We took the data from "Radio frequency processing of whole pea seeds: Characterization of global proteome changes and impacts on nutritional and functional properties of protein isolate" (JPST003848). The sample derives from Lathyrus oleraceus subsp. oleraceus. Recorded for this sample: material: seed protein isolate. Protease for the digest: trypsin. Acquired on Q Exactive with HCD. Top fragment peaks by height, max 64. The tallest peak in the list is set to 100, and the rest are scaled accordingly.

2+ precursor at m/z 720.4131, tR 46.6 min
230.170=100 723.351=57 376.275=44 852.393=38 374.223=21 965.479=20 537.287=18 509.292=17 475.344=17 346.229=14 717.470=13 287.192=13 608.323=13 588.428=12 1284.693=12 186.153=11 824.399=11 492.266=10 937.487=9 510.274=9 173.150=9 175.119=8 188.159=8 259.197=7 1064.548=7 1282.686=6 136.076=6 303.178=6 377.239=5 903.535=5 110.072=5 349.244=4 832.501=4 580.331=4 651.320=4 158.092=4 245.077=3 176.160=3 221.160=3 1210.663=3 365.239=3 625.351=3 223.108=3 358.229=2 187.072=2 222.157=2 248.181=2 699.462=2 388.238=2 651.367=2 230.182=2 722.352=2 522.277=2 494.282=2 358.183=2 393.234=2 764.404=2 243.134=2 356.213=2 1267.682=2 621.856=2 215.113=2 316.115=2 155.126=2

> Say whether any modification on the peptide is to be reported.
Yes, it is modified: a TMT 6/10/11-plex tag on the N-terminus and a TMT 6/10/11-plex tag on K9.

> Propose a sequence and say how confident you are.
1. (tmt)-GSYADELVK(tmt) (99%)

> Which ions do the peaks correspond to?
m/z 230.170: tag ion
m/z 723.351: b5
m/z 376.275: y1
m/z 852.393: b6
m/z 374.223: b2
m/z 965.479: b7
m/z 537.287: b3
m/z 509.292: a3
m/z 475.344: y2
m/z 346.229: a2
m/z 717.470: y4
m/z 287.192: b1
m/z 608.323: b4
m/z 588.428: y3
m/z 824.399: a6
m/z 937.487: a7
m/z 259.197: a1
m/z 1064.548: b8
m/z 136.076: Y immonium
m/z 903.535: y6
m/z 832.501: y5
m/z 580.331: a4
m/z 245.077: DE internal
m/z 187.072: AD internal
m/z 699.462: y4-H2O
m/z 243.134: EL internal
m/z 356.213: b2-H2O
m/z 316.115: ADE internal

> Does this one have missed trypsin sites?
Missed sites: 0.

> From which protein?
Fructose-bisphosphate aldolase 1, chloroplastic (Q01516, Pisum sativum), residues 7 to 15 (shared; other genes: 3).

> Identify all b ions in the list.
b1, b2, b3, b4, b5, b6, b7 and b8.